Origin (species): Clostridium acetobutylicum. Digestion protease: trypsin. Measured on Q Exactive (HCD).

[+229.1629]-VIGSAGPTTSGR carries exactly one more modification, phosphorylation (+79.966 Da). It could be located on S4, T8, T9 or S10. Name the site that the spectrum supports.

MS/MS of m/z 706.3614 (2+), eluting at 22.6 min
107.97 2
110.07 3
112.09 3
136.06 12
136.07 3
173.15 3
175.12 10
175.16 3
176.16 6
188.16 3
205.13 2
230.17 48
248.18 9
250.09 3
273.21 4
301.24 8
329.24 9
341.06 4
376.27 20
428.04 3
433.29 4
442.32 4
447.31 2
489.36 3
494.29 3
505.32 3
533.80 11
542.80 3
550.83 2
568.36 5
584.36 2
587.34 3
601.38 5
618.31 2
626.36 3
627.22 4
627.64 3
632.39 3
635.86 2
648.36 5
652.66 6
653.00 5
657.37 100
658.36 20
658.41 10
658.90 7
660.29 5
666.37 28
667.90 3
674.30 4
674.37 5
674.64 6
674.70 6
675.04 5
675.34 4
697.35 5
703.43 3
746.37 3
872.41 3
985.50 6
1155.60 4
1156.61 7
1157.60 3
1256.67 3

The location is S4: [+229.1629]-VIGS[+79.9663]AGPTTSGR. Placement on S4 fits y6 at 618.31 and y8 at 746.37; placement on T8 does not. The signal assigned to y6 at 618.31 and y8 at 746.37 is compatible with S4 and not with T9. Agreement with y6 at 618.31 and y8 at 746.37 is found for S4 but not for S10.

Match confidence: almost certain
Matched peaks:
- precursor-H3PO4++, 657.37
- intact tag, 230.17
- y1, 175.12
- b1, 329.24
- a1, 301.24
- y11-H3PO4, 985.50
- precursor-H2O++, 697.35
- b4-H3PO4, 568.36
- b2, 442.32
- y8, 746.37
- y10-H3PO4, 872.41
- imm(R-NH3), 112.09
- y6, 618.31